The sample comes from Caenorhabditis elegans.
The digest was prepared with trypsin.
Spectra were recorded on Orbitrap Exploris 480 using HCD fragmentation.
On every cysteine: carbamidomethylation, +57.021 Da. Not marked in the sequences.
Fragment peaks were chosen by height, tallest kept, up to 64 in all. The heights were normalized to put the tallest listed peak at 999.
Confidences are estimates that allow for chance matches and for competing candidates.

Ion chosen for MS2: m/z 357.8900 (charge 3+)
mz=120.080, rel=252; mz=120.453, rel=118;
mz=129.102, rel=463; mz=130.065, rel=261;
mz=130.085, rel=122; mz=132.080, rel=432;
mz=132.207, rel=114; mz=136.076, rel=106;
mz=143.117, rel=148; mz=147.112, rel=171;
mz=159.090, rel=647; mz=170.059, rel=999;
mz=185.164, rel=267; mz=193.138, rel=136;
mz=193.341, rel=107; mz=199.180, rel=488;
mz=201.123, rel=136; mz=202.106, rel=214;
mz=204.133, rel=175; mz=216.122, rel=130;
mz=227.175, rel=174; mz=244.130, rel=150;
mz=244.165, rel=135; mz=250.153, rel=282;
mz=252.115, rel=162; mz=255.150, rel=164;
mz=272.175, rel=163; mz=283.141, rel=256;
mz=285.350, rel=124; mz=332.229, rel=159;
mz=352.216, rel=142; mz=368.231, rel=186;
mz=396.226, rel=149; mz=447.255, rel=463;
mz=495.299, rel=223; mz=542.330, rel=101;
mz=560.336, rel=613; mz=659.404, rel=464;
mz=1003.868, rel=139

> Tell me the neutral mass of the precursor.
By the relation M = (m/z − 1.00728) × 3, M is 1070.648 Da.

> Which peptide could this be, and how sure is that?
WLIVIDKGK
Match probability: 99%

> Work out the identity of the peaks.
{"129.102": "y1-H2O", "130.085": "y1-NH3", "147.112": "y1", "159.090": "imm W", "204.133": "y2", "272.175": "a2", "332.229": "y3", "352.216": "prec-NH3+++", "447.255": "y4", "542.330": "y5-H2O", "560.336": "y5", "659.404": "y6"}